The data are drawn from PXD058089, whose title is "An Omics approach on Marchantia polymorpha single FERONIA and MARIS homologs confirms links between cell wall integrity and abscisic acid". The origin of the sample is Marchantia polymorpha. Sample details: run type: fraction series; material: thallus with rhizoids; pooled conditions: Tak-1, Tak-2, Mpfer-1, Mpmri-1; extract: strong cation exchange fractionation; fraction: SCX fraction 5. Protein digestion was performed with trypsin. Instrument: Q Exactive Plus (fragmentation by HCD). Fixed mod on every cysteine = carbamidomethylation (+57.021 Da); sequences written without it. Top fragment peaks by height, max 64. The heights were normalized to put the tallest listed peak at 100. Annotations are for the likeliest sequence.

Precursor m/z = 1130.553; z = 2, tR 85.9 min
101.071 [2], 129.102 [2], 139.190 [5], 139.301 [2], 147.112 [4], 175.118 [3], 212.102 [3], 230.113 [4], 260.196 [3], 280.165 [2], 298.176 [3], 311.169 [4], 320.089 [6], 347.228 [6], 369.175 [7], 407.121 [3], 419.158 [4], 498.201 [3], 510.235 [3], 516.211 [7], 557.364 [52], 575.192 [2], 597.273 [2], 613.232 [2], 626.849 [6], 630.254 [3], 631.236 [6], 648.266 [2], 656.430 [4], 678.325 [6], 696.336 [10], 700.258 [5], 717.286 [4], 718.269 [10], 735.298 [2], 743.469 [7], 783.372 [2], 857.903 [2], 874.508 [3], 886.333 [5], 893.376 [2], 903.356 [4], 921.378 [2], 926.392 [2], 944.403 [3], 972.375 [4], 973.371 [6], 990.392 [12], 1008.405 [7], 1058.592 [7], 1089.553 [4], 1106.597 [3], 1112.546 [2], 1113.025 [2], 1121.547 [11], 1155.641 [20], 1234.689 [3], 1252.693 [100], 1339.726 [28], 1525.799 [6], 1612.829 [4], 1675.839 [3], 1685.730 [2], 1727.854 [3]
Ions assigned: 147.112: y1 +K | 260.196: y2 +L | 347.228: y3 +S | 557.364: y5 +PL | 656.430: y6 +V | 743.469: y7 +S | 874.508: y8 +M | 1058.592: y10 +PS | 1155.641: y11 +P | 1252.693: y12 +P | 626.849: y12++ | 1339.726: y13 +S | 1525.799: y14 +W | 1612.829: y15 +S | 1727.854: y16 +D | 230.113: b2 +QT | 648.266: b6 | 735.298: b7 +S | 921.378: b8 +W | 1008.405: b9 +S | 129.102: y1-H2O | 1234.689: y12-H2O | 212.102: b2-H2O | 311.169: b3-H2O | 369.175: b4-NH3 | 516.211: b5-NH3 | 630.254: b6-H2O | 631.236: b6-NH3 | 717.286: b7-H2O | 718.269: b7-NH3 | 903.356: b8-H2O | 944.403: b9-CH4SO | 990.392: b9-H2O | 1685.730: b16-H2O | 101.071: a1 | 893.376: a8 | 1121.547: precursor-H2O++ | 280.165: int(PLS-H2O) | 298.176: int(PLS) | 320.089: int(GM(+15.99)D) | 407.121: int(GM(+15.99)DS) | 419.158: int(VGM(+15.99)D) | 510.235: int(PPPSM) | 597.273: int(PPPSMS)
Suggested sequence: QTVGM(+15.99)DSWSPPPSMSVPLSLK - 99%
Chemical formula: C99H158N24O32S2 | Calculated monoisotopic mass: 2259.0915 Da | Cleavages seen: 15 of 20 | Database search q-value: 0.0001